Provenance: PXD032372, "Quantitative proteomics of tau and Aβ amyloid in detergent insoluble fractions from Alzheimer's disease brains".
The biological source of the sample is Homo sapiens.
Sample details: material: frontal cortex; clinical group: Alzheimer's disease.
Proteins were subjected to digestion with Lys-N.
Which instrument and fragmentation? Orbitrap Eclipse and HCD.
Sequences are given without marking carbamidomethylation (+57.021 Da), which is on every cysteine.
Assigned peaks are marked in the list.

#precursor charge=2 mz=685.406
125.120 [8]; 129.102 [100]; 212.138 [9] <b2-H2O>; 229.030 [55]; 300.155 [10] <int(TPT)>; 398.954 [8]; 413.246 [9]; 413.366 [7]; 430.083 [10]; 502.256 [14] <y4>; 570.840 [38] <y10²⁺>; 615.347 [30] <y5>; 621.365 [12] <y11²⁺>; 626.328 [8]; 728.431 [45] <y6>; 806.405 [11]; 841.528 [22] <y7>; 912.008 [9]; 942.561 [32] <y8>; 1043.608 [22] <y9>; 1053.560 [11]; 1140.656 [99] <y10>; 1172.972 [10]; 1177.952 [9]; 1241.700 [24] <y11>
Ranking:
#1 KTPTTILLTPER - very strong, 99%
Mods: none | Theoretical neutral mass: 1368.7977 Da | Bond coverage: 8 of 11 | Protein match: Heat shock 70 kDa protein 12A (HSPA12A, O43301) | Residues: 98-109